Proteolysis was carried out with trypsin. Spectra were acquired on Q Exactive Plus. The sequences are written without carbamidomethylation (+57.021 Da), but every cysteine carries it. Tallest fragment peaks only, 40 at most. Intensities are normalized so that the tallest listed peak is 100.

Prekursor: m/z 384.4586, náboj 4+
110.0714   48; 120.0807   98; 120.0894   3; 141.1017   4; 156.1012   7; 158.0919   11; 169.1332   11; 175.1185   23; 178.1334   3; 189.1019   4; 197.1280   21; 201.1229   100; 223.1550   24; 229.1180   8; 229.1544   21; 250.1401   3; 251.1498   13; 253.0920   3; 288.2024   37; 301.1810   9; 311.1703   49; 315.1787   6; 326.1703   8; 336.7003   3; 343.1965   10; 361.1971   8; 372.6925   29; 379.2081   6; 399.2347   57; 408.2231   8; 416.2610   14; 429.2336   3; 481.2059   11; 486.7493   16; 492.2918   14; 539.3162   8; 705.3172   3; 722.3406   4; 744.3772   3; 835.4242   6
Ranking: {"HIQLHDLDFQIR": "99%"}
Mods: none | Molecular formula: C69H107N21O19 | Calculated mass: 1533.8052 Da | Error: +0.1 ppm | Backbone bonds with an ion: 10 of 11 | Order taken from the database: H1-I2
Peak labels:
mz,ion
201.1229,internal DL-CO
120.0807,immonium F
399.2347,y3-NH3
110.0714,immonium H
288.2024,y2
372.6925,b6++
223.1550,a2
175.1185,y1
486.7493,b8++
416.2610,y3
492.2918,b4
251.1498,b2
158.0919,y1-NH3
481.2059,internal HDLD
229.1180,internal DL
361.1971,b3-H2O
315.1787,b5++
379.2081,b3
744.3772,b6
429.2336,b7++
253.0920,internal HD